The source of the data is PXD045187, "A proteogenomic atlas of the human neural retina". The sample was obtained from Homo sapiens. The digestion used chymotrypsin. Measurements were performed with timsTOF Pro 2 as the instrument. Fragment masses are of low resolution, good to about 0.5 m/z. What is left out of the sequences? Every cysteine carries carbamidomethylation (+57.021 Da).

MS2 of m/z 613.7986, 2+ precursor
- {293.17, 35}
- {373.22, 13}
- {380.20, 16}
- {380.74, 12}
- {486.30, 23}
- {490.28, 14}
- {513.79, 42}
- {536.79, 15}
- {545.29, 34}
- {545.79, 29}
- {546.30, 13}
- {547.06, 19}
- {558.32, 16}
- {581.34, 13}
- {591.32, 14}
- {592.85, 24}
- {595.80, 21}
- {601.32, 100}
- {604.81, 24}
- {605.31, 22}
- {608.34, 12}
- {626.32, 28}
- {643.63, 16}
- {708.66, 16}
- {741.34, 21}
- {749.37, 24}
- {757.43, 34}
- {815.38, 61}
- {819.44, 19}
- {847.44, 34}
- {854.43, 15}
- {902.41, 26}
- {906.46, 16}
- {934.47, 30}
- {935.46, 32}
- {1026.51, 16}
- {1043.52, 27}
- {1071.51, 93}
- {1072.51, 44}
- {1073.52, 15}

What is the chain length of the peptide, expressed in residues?
Residue count: 10.

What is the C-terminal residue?
Histidine, H.

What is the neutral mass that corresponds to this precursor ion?
1225.583 Da. Working: subtract the proton mass 1.00728 from the m/z, then multiply by 2.

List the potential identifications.
SRELDFVSHH
Confidence: 99%
Close rivals: none

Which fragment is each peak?
b5 = 601.32, b9 = 1071.51, b9 13C = 1072.51, y2 = 293.17, b7 = 847.44, b8 = 934.47, y5 = 626.32, a9 = 1043.52, precursor-H2O++ = 604.81, b4 = 486.30, y6 = 741.34, a7 = 819.44, a8 = 906.46, y3 = 380.20, y7 = 854.43, b3 = 373.22, y5-H2O = 608.34

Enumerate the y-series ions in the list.
y2, y3, y5, y6 and y7.

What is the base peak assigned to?
m/z 601.32 is labelled b5, which refers to the first 5 residues (SRELD), charge 1+.

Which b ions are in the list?
b3, b4, b5, b7, b8 and b9.